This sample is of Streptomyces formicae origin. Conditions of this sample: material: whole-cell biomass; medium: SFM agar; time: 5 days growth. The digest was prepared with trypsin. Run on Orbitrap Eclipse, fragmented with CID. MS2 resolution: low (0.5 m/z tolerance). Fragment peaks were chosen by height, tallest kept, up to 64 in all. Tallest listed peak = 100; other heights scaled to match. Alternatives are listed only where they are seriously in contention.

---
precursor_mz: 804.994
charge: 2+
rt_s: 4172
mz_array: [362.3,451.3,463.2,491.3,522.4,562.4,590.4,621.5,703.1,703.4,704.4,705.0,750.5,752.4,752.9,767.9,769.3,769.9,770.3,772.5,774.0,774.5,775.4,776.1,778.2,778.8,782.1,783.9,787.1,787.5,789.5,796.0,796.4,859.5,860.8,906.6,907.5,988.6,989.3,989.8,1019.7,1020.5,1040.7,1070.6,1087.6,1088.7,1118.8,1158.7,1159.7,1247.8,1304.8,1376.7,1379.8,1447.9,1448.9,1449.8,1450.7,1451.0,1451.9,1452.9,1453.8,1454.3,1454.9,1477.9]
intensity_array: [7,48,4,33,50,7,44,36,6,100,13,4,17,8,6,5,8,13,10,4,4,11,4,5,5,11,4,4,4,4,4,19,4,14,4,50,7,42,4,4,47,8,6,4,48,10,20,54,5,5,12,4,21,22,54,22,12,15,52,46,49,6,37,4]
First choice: [+304.2071]-GEVLVGEVAK[+304.2071]
Reliability: 0.99
Modifications: a TMTpro tag on the N-terminus and a TMTpro tag on K10 | Monoisotopic mass: 1607.9744 Da | Matched intensity: 59% | Source protein: Chaperone protein DnaK (dnaK, A0ABY3WCL9) | Residues: 46-55 | Protein's organism: Streptomyces formicae | Precursor neutral mass: 1607.973 Da | Cleavage: one end was not made by the enzyme | Residues the ladder does not order: V5-G6
Matched peaks:
| m/z | ion |
|---|---|
| 703.4 | b4 |
| 1158.7 | b9 |
| 906.6 | y6 |
| 522.4 | y2 |
| 451.3 | y1 |
| 1087.6 | b8 |
| 1019.7 | y7 |
| 590.4 | b3 |
| 988.6 | b7 |
| 621.5 | y3 |
| 491.3 | b2 |
| 1118.8 | y8 |
| 796.0 | precursor-18(2+) |
| 750.5 | y4 |
| 859.5 | b6 |
| 704.4 | b4 13C |
| 774.5 | a5 |
| 1088.7 | b8 13C |
| 1020.5 | y7 13C |
| 562.4 | a3 |
| 907.5 | y6 13C |
| 362.3 | b1 |
| 1159.7 | b9 13C |
| 1247.8 | y9 |
| 789.5 | y5-18 |
| 1070.6 | b8-17 |
| 463.2 | a2 |